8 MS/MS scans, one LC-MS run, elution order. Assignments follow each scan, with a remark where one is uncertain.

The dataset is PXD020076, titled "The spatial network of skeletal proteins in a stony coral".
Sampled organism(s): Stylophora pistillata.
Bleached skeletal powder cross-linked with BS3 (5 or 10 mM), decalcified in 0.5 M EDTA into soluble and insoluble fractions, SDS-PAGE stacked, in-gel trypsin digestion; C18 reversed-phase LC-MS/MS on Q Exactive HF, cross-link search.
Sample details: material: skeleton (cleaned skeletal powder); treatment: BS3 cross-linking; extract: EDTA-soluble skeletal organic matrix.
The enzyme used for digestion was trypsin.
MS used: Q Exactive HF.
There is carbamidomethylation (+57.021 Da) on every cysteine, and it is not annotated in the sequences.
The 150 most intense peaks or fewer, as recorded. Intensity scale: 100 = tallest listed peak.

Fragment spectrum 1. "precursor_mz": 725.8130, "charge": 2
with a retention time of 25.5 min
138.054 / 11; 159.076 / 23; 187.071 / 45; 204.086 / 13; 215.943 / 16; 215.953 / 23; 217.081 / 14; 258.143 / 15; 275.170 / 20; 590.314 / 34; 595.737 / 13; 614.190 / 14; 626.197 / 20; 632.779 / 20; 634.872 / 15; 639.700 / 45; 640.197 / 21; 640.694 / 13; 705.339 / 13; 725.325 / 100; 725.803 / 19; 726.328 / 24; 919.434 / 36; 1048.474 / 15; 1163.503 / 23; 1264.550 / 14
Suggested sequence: DATDEDVDGKEEK
Posterior probability: 0.99
Not ruled out: none close
Monoisotopic mass: 1449.6107 Da; Mass error: +0.5 ppm; Protein match: Uncharacterized protein (AWC38_SpisGene18496, A0A2B4RLP9); Residues: 59-71; Organism: Stylophora pistillata
What each peak is: 187.071 -> b2, 919.434 -> y8, 590.314 -> y5, 1163.503 -> y10, 159.076 -> a2, 632.779 -> y11^2, 258.143 -> y2-H2O, 1048.474 -> y9, 217.081 -> TD internal, 1264.550 -> y11, 705.339 -> y6

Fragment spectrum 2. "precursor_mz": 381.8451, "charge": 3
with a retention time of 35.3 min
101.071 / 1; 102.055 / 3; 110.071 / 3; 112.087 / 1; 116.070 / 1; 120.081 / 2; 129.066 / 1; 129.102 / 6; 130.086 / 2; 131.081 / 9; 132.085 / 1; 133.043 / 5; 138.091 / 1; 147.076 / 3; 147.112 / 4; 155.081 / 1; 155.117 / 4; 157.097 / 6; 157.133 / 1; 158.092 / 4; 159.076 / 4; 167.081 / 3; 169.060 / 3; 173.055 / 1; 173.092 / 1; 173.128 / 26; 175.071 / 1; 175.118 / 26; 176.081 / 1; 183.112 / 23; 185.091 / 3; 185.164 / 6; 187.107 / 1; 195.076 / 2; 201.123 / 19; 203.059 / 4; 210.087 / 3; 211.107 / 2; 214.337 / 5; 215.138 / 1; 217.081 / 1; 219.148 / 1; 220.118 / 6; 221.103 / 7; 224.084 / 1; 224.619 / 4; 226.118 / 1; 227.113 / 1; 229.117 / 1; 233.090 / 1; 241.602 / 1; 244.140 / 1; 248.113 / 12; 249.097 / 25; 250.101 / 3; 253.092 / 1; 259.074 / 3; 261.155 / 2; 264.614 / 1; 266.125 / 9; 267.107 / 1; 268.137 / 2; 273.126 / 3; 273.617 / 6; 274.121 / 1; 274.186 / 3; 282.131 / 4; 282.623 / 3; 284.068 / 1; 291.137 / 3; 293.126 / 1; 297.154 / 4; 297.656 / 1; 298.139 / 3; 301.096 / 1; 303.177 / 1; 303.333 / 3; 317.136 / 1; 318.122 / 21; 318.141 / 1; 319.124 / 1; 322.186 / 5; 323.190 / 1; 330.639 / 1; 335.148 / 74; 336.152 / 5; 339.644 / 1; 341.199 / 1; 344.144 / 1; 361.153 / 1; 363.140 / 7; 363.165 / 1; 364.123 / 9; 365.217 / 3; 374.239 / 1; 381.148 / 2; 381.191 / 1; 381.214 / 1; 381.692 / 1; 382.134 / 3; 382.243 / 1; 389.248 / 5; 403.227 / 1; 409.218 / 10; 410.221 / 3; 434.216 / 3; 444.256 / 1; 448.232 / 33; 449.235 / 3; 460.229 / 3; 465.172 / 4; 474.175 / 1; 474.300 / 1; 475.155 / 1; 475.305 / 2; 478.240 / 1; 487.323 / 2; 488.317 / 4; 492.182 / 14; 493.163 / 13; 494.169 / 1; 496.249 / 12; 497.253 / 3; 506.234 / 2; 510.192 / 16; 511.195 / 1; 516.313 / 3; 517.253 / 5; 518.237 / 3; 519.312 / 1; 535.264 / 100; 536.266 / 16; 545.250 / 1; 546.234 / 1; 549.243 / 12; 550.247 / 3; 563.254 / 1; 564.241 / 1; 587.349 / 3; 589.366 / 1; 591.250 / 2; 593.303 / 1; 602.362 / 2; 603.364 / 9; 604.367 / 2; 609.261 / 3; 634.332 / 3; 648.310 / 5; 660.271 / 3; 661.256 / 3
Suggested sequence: EHNEVSICR
Posterior probability: 0.99
Not ruled out: none close
Monoisotopic mass: 1142.5139 Da; Mass error: -0.3 ppm; Protein match: Mucin-4 (MUC4, A0A2B4RR96); Residues: 2153-2161; Organism: Stylophora pistillata
What each peak is: 535.264 -> y4, 335.148 -> y2, 448.232 -> y3, 175.118 -> y1, 173.128 -> SI-CO internal, 249.097 -> b2-H2O, 183.112 -> SI-H2O internal, 318.122 -> y2-NH3, 201.123 -> SI internal, 510.192 -> b4, 536.266 -> y4 M+1, 492.182 -> b4-H2O, 493.163 -> b4-NH3, 364.123 -> b3-NH3, 363.140 -> b3-H2O, 133.043 -> immonium C(cam), 336.152 -> y2 M+1, 517.253 -> y4-H2O, 158.092 -> y1-NH3, 224.619 -> y3^2, 634.332 -> y5, 609.261 -> b5, 102.055 -> a1, 449.235 -> y3 M+1, 250.101 -> b2-H2O M+1, 110.071 -> immonium H, 518.237 -> y4-NH3, 211.107 -> EV-H2O internal, 268.137 -> y4^2, 381.148 -> HNE internal, 591.250 -> b5-H2O, 511.195 -> b4 M+1, 187.107 -> VS internal, 267.107 -> b2, 317.136 -> y2-H2O, 229.117 -> EV internal, 274.121 -> IC internal, 319.124 -> y2-NH3 M+1, 494.169 -> b4-NH3 M+1, 339.644 -> b6-H2O^2, 112.087 -> immonium R-NH3, 361.153 -> SIC internal

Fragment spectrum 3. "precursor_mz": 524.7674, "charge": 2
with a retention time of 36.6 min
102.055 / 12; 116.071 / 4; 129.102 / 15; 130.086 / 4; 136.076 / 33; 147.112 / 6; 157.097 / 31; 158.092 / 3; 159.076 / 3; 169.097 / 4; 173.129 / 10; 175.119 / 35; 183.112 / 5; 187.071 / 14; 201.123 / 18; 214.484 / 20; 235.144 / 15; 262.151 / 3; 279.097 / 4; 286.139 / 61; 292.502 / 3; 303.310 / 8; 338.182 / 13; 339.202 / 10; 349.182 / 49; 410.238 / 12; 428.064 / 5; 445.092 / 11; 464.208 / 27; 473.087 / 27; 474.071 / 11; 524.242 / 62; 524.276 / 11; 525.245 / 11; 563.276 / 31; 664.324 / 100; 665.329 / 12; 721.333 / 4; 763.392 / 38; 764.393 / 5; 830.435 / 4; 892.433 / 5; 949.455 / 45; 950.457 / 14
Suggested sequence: VGEVTVDSSR
Posterior probability: 0.99
Not ruled out: none close
Monoisotopic mass: 1047.5197 Da; Mass error: +0.6 ppm; Protein match: Protocadherin Fat 4 (Fat4, A0A2B4S1B7); Residues: 4019-4028; Organism: Stylophora pistillata
What each peak is: 664.324 -> y6, 286.139 -> b3, 349.182 -> y3, 949.455 -> y9, 763.392 -> y7, 175.119 -> y1, 563.276 -> y5, 157.097 -> b2, 464.208 -> y4, 201.123 -> VT internal, 129.102 -> a2, 950.457 -> y9 M+1, 187.071 -> GE internal, 665.329 -> y6 M+1, 102.055 -> immonium E, 173.129 -> VT-CO internal, 892.433 -> y8, 183.112 -> VT-H2O internal, 764.393 -> y7 M+1, 158.092 -> y1-NH3, 262.151 -> y2, 159.076 -> GE-CO internal

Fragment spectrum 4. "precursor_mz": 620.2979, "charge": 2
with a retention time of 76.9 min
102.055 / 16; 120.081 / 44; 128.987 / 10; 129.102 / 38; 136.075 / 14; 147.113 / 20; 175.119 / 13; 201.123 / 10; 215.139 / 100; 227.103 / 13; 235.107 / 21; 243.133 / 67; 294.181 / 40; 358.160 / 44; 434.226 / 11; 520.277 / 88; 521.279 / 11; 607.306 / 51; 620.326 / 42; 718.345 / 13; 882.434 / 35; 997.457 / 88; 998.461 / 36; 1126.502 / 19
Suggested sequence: IEDFQSPEFK
Posterior probability: 0.99
Not ruled out: none close
Monoisotopic mass: 1238.5819 Da; Mass error: -0.5 ppm
What each peak is: 215.139 -> a2, 520.277 -> y4, 997.457 -> y8, 243.133 -> b2, 607.306 -> y5, 120.081 -> immonium F, 358.160 -> b3, 294.181 -> y2, 129.102 -> y1-H2O, 998.461 -> y8 M+1, 882.434 -> y7, 147.113 -> y1, 1126.502 -> y9, 102.055 -> immonium E, 718.345 -> y6-NH3, 227.103 -> PE internal, 521.279 -> y4 M+1

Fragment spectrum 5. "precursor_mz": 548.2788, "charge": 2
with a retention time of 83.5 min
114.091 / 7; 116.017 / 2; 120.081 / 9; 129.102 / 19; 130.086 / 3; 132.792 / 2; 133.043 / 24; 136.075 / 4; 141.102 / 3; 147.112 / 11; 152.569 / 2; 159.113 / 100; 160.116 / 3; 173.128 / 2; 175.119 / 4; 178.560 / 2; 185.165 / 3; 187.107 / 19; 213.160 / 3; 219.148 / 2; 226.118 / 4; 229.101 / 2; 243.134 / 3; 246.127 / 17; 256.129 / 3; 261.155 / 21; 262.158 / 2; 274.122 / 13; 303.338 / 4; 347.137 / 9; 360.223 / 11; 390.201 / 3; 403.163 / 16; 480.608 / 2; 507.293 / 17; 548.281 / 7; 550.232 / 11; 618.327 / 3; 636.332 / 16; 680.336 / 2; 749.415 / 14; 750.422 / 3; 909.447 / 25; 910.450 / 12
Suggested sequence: SVCLEFVNK
Posterior probability: 0.99
Not ruled out: none close
Monoisotopic mass: 1094.5430 Da; Mass error: +0.0 ppm; Protein match: Frizzled-4 (Fzd4, A0A2B4SXW0); Residues: 625-633; Organism: Stylophora pistillata
What each peak is: 159.113 -> a2, 909.447 -> y7, 133.043 -> immonium C(cam), 261.155 -> y2, 187.107 -> b2, 129.102 -> y1-H2O, 246.127 -> CL-CO internal, 507.293 -> y4, 403.163 -> CLE internal, 636.332 -> y5, 749.415 -> y6, 274.122 -> CL internal, 910.450 -> y7 M+1, 147.112 -> y1, 550.232 -> CLEF internal, 360.223 -> y3, 120.081 -> immonium F, 347.137 -> b3, 548.281 -> prec^2, 390.201 -> LEF internal, 243.134 -> LE internal, 130.086 -> y1-NH3, 618.327 -> y5-H2O, 160.116 -> a2 M+1, 750.422 -> y6 M+1, 262.158 -> y2 M+1

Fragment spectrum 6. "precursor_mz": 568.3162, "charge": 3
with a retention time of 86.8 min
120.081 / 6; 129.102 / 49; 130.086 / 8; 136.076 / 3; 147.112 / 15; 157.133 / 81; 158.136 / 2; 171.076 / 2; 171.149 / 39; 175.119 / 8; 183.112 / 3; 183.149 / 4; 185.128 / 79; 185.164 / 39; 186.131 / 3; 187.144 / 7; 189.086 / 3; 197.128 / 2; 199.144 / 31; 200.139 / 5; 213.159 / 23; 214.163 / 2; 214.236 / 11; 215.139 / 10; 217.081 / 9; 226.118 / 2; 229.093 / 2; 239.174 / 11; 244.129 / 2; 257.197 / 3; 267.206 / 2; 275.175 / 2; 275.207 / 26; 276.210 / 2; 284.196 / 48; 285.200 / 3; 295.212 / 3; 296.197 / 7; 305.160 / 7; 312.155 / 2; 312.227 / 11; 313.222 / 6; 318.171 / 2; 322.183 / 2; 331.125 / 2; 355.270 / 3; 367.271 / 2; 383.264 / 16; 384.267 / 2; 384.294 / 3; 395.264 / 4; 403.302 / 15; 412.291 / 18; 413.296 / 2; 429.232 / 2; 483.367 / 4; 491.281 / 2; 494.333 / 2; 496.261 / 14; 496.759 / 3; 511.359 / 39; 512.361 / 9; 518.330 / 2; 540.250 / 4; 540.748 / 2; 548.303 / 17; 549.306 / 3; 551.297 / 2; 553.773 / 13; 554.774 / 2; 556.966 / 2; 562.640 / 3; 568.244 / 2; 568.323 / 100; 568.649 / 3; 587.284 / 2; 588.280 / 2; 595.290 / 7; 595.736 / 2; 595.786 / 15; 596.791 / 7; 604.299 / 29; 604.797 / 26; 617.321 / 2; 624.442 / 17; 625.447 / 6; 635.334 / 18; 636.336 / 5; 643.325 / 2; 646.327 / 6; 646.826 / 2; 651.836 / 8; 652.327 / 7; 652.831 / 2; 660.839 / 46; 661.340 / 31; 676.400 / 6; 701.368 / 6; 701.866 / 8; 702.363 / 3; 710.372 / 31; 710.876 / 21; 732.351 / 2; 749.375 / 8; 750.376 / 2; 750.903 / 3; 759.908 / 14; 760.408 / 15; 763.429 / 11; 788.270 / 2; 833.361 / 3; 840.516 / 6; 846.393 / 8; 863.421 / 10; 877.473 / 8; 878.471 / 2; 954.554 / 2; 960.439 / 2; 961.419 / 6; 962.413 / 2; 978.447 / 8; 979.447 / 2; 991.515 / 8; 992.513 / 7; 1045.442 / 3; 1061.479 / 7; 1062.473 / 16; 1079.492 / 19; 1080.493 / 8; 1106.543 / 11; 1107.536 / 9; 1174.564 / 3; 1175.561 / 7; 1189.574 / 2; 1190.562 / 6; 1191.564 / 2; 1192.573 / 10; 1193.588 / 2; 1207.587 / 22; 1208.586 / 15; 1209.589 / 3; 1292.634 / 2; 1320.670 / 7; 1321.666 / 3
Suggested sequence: no confident match

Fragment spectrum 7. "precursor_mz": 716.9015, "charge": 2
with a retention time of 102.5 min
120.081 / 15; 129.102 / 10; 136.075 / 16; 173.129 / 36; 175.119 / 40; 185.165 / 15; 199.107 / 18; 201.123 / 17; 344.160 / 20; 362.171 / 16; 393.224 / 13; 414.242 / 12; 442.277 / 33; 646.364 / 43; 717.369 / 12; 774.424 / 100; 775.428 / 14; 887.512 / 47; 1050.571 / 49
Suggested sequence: ALPTYIGAPGVAFR
Posterior probability: 0.90
Not ruled out: none close
Monoisotopic mass: 1431.7874 Da; Mass error: +0.7 ppm; Protein match: Collagen alpha-4(VI) chain (Col6a4, A0A2B4RH85); Residues: 521-534; Organism: Stylophora pistillata
What each peak is: 774.424 -> y8, 1050.571 -> y10, 887.512 -> y9, 646.364 -> y6, 175.119 -> y1, 344.160 -> PTY-H2O internal, 199.107 -> PT internal, 136.075 -> immonium Y, 362.171 -> PTY internal, 120.081 -> immonium F, 775.428 -> y8 M+1, 393.224 -> y3

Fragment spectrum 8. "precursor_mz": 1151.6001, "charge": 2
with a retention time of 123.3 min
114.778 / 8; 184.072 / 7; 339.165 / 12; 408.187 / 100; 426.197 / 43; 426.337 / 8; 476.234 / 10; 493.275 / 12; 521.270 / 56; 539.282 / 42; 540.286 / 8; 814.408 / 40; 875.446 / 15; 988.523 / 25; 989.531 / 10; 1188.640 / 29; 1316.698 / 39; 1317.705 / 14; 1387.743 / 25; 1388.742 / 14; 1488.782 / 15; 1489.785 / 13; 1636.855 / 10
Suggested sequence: (pyro)-QINSLQFTAGATVINTAIEEAK
Posterior probability: 0.90
Not ruled out: none close
Monoisotopic mass: 2301.1852 Da; Mass error: +0.2 ppm; Protein match: Matrilin-3 (MATN3, A0A2B4SV97); Residues: 101-122; Organism: Stylophora pistillata
What each peak is: 408.187 -> b4-H2O, 521.270 -> b5-H2O, 426.197 -> b4, 539.282 -> b5, 814.408 -> b7, 1316.698 -> y13, 1188.640 -> y11, 1387.743 -> y14, 988.523 -> y9, 1488.782 -> y15, 875.446 -> y8, 1317.705 -> y13 M+1, 1388.742 -> y14 M+1, 1489.785 -> y15 M+1, 339.165 -> b3, 989.531 -> y9 M+1, 476.234 -> y4, 540.286 -> b5 M+1